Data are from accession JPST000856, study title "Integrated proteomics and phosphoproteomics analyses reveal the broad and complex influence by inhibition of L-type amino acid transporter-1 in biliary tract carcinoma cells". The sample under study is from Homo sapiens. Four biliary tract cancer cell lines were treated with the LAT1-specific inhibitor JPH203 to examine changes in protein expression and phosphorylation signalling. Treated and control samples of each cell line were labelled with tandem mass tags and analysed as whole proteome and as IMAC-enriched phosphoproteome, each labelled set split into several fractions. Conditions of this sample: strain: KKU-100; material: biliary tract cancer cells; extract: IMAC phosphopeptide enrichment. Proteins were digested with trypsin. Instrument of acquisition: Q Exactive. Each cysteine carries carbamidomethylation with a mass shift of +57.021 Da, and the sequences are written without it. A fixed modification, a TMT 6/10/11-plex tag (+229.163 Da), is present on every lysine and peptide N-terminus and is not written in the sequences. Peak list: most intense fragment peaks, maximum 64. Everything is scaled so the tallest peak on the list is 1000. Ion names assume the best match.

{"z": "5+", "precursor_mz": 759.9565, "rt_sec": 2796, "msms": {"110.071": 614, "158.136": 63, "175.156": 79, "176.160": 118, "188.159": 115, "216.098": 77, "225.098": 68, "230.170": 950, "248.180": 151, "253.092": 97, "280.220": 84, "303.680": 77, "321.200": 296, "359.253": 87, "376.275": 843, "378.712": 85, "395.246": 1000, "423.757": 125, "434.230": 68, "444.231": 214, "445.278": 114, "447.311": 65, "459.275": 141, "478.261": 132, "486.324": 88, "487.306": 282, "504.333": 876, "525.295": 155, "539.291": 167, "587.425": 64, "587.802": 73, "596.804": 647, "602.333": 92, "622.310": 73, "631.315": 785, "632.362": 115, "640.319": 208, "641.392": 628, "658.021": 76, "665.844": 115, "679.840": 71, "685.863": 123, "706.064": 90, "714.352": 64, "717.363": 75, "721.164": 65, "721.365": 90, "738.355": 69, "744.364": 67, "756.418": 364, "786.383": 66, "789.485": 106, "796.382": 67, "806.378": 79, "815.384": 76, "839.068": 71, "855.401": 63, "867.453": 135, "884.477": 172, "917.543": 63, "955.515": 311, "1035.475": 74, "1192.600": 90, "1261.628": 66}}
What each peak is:
376.275 y(1)+ +K
504.333 y(2)+ +Q
641.392 y(3)+ +H
321.200 y(3)++
756.418 y(4)+ +D
378.712 y(4)++
884.477 y(5)+ +Q
955.515 y(6)+ +A
478.261 y(6)++
685.863 y(10)++
587.425 b(1)+ +K
789.485 b(3)+ +SD
395.246 b(3)++
423.757 b(4)++ +G
917.543 b(5)+ +A
459.275 b(5)++
539.291 b(6)++ +C
1192.600 b(7)+ +D
596.804 b(7)++
486.324 y(2)-H2O+
487.306 y(2)-NH3+
867.453 y(5)-NH3+
434.230 y(5)-NH3++
587.802 b(7)-H2O++
1261.628 b(8)-H3PO4+
631.315 b(8)-H3PO4++
679.840 b(9)-H3PO4++
216.098 SQ internal
225.098 DH-CO internal
253.092 DH internal
602.333 DKE internal
110.071 H immonium
230.170 intact tag
Peptide candidates:
1. KSDGACDS(ph)PSS(ph)DKENSSQIAQDHQK [weak, 45%]
2. KSDGACDS(ph)PS(ph)SDKENSSQIAQDHQK [very weak, 30%]
3. KSDGACDS(ph)PSSDKENS(ph)SQIAQDHQK [very weak, 10%]
4. KSDGACDS(ph)PSSDKENSS(ph)QIAQDHQK [very weak, 10%]
From protein: Tyrosine-protein kinase BAZ1B (BAZ1B, Q9UIG0) | Location: 151-175 | Protein's organism: Homo sapiens | Precursor neutral mass: 3794.746 Da